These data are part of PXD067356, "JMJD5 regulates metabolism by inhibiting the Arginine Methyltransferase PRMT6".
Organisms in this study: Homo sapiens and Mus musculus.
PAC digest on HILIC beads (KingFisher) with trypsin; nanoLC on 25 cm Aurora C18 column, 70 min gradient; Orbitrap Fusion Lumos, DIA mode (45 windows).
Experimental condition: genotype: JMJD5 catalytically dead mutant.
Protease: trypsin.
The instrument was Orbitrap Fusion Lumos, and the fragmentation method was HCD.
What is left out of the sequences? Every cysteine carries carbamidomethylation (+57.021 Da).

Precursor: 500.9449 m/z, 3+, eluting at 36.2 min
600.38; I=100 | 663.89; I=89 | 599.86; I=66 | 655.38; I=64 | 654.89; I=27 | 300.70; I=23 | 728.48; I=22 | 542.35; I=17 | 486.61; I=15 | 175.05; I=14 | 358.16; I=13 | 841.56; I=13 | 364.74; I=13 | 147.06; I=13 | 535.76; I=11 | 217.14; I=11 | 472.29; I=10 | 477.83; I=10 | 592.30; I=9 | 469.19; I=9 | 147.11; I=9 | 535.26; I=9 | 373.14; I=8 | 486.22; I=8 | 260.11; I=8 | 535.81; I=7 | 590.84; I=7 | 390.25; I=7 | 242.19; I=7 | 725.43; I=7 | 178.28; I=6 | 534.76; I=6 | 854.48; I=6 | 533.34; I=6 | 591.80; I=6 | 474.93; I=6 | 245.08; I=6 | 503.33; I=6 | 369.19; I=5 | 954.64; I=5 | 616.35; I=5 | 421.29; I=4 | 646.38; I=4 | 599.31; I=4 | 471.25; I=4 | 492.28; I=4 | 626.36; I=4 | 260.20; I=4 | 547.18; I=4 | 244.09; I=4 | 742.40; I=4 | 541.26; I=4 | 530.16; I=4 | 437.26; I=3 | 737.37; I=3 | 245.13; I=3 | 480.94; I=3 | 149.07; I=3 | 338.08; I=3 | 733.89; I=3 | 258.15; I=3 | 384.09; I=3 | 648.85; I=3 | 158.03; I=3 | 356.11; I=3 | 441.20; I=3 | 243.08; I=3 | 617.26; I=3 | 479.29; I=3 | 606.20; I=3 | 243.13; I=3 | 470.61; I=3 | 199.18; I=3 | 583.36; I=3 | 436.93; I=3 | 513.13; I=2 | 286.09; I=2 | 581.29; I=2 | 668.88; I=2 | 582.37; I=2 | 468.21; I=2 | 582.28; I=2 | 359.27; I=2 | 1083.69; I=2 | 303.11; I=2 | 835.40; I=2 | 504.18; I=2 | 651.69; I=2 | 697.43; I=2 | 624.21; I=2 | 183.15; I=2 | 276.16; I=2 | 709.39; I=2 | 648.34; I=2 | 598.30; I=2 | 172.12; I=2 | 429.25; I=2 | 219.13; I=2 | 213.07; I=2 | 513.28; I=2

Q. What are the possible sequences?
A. (carb)-MQDELLKPISRK [fairly confident, 90%]

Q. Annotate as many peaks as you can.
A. 600.38 [y5], 663.89 [y11++], 599.86 [y10++], 655.38 [y11-NH3++], 654.89 [y11-H2O++], 300.70 [y5++], 728.48 [y6], 542.35 [y9++], 175.05 [b1], 358.16 [internal DEL], 841.56 [y7], 364.74 [y6++], 147.06 [a1], 477.83 [y8++], 147.11 [y1], 373.14 [internal QDE], 486.22 [internal QDEL], 390.25 [y3], 242.19 [internal LK], 533.34 [y9-H2O++], 245.08 [internal DE], 503.33 [y4], 954.64 [y8], 421.29 [y7++], 471.25 [internal DELL], 547.18 [b4], 244.09 [internal QD], 530.16 [b4-NH3], 243.13 [internal EL], 583.36 [y5-NH3], 286.09 [b2-NH3], 582.37 [y5-H2O], 1083.69 [y9], 303.11 [b2]

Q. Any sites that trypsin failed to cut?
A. 1 missed, following R11.

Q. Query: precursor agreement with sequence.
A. Calculation gives m/z 500.9449, hence an error of -0.1 ppm.

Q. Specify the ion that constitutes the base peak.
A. The signal at m/z 600.38 is annotated y5: the last 5 residues (PISRK), charge 1+.